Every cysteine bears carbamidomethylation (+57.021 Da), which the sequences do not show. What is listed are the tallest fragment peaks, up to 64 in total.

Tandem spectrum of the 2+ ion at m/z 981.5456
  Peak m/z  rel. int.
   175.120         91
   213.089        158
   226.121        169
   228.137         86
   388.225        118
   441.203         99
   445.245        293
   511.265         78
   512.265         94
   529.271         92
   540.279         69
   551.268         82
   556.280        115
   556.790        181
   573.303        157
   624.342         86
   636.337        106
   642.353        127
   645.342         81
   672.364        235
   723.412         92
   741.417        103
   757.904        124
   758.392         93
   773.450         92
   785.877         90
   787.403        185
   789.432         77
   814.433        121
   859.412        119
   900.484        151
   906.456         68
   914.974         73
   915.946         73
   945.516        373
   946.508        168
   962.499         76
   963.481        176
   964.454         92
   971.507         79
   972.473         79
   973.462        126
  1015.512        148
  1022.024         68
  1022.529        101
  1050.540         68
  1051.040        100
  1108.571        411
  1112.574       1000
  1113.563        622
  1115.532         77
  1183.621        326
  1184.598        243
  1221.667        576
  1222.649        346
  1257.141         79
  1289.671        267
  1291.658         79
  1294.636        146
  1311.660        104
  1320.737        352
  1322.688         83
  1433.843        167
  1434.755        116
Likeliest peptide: LGETQLVLYGDVEELKR
Estimated probability: 90%
Mods: none; Formula: C87H144N22O29; Theoretical neutral mass: 1961.0470 Da; Precursor mass error: +15.1 ppm; Intensity explained: 25%; Cleavages seen: 7 of 16; Source protein: Cytoskeleton-associated protein 4 (CKAP4, Q07065); Observed mass: 1961.077 Da; Order not fixed by the main ion series: L1-Q5, G10-D11, V12-K16
Peak assignments:
ion	m/z
y1	175.120
b5-18	511.265
b5	529.271
b6-18	624.342
b6	642.353
b7-18	723.412
b7	741.417
y6	773.450
y8	945.516
y9	1108.571
y10	1221.667
y11	1320.737
y12	1433.843

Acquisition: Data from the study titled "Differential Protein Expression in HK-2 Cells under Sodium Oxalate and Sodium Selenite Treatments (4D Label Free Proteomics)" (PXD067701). Sample species: Homo sapiens. Sample conditions: strain: HK-2; material: cells. The protease here was trypsin. Instrument used: Q Exactive. Fragmentation used: HCD.